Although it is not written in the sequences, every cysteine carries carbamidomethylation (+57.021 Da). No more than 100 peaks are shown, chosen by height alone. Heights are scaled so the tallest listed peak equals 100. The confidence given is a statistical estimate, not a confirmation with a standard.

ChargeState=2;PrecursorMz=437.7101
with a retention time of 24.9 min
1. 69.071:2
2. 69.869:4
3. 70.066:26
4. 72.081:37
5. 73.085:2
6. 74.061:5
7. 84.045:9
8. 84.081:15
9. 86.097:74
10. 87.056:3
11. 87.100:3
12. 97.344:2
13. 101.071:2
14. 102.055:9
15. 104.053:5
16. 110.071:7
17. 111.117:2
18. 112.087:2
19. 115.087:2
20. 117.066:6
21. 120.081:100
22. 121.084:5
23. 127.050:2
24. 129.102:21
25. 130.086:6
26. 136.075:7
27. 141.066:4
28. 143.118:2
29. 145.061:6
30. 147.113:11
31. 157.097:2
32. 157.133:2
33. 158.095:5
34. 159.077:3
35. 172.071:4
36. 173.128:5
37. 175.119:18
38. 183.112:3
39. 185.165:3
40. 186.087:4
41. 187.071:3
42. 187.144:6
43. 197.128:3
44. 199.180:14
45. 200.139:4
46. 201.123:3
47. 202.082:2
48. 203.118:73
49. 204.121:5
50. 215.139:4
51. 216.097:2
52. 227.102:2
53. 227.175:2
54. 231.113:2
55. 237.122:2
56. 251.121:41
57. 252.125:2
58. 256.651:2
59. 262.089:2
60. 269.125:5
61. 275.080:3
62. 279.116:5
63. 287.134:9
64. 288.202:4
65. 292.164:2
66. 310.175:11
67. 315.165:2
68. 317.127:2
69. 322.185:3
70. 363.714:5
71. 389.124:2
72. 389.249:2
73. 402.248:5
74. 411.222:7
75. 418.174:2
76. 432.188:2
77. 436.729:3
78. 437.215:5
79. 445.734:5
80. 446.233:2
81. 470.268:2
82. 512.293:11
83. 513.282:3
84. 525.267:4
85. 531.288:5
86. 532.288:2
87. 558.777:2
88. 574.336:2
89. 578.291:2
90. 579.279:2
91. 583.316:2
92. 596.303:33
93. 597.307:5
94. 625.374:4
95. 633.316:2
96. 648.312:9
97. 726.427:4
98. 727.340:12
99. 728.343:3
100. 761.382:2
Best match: FMANTYK
Posterior probability: 99%
Calculated mass: 873.4055 Da; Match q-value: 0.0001; Stretches of unproven order: none
Peaks accounted for: immonium T (74.061) | immonium K-NH3 (84.081) | immonium N (87.056) | immonium M (104.053) | immonium F (120.081) | immonium F isotope (121.084) | y1-H2O (129.102) | y1-NH3 (130.086) | immonium Y (136.075) | y1 (147.113) | a2 (251.121) | a2 isotope (252.125) | internal-ANT-H2O (269.125) | b2 (279.116) | internal-ANT (287.134) | y2-H2O (292.164) | y2 (310.175) | internal-MAN (317.127) | y3 (411.222) | internal-MANT (418.174) | y4 (525.267) | y5-H2O (578.291) | y5-NH3 (579.279) | y5 (596.303) | y5 isotope (597.307) | y6 (727.340) | y6 isotope (728.343)

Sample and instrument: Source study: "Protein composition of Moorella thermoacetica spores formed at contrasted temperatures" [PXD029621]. Sampled organism(s): Moorella thermoacetica ATCC 39073. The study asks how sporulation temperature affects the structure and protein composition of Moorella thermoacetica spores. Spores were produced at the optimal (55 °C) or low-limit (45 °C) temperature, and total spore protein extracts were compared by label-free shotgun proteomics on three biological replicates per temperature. Sample details: strain: ATCC 39073; material: spores; treatment: sporulation at 55 °C; medium: meat liver agar; extract: total spore protein extract. Proteins were proteolysed with trypsin. Mass spectrometer: Exactive Plus. Fragmentation method: HCD.